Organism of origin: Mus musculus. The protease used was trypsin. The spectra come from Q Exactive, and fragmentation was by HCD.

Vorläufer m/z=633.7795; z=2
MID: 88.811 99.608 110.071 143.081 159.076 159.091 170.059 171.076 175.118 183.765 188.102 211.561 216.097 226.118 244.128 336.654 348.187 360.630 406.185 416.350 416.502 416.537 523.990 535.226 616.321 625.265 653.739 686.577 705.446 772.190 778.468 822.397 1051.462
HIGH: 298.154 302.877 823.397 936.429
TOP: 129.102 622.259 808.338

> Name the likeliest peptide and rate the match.
NTDKWSEC[Carbamidomethyl]AR
Confidence in the match: 99%

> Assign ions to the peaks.
mz,ion
808.338,y6
622.259,y5
936.429,y7
188.102,a2
1051.462,y8
159.091,imm. W
216.097,b2
406.185,y3
625.265,prec-NH3 2+
244.128,int(DK)
175.118,y1
535.226,y4

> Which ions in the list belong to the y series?
y1, y3, y4, y5, y6, y7 and y8.